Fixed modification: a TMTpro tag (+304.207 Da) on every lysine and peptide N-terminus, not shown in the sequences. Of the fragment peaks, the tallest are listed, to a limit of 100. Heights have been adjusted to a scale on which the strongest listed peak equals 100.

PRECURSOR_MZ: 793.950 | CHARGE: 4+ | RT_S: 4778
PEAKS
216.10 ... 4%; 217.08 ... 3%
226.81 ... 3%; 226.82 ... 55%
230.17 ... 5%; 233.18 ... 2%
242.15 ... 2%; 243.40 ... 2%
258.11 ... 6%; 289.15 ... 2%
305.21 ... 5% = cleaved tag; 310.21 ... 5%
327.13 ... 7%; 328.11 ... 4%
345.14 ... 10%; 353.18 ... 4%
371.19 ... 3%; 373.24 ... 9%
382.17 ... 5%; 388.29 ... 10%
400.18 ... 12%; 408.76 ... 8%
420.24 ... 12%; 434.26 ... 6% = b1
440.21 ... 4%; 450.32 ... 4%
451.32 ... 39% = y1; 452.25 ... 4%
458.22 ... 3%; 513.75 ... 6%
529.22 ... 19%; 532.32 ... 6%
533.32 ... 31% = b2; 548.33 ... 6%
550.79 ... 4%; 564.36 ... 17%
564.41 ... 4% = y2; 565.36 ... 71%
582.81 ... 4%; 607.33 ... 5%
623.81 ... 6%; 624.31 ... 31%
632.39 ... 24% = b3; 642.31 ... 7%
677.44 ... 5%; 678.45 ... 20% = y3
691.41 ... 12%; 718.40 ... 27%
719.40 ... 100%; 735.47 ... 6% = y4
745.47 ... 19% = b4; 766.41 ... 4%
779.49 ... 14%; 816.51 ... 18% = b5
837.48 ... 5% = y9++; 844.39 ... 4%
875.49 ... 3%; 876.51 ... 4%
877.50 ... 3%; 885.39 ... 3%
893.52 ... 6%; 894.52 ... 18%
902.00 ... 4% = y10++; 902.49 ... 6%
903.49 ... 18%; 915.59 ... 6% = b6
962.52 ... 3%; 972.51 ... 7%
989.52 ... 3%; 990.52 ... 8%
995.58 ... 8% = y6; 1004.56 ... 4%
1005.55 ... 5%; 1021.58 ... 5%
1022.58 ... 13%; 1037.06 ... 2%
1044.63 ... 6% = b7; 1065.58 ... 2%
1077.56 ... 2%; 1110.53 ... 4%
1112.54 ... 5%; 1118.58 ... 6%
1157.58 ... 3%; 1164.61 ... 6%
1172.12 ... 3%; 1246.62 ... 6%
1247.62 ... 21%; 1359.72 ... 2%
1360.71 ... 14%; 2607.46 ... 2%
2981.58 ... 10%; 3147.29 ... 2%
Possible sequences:
1. EVVLAVEGPTAEMKDPYGNIK [very strong, 99%]
Molecular formula: C124[13C]21H237N27[15N]6O42S
Monoisotopic mass: 3171.7671 Da
Taxon: Bdellovibrio bacteriovorus
Residues whose order the peaks leave open: G8-A11, M13-D15, P16-Y17
Probably co-isolated: DIWPSSQEIQDTINK, 3+, precursor 794.76. Ions: y2 = 565.36, b3 = 719.40, y4 = 779.49, y5 = 894.52, b5 = 903.49, b6 = 990.52, y6 = 1022.58, b7 = 1118.58, b8 = 1247.62, b9 = 1360.71

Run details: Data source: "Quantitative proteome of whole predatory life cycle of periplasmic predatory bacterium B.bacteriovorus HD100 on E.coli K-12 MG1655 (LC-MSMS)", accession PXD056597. This one is from Bdellovibrio bacteriovorus HD100. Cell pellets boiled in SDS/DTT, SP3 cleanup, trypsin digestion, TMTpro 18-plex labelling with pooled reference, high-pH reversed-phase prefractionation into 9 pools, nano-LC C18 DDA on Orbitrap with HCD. The enzyme used for digestion was trypsin. Mass spectrometer: Orbitrap Fusion Lumos.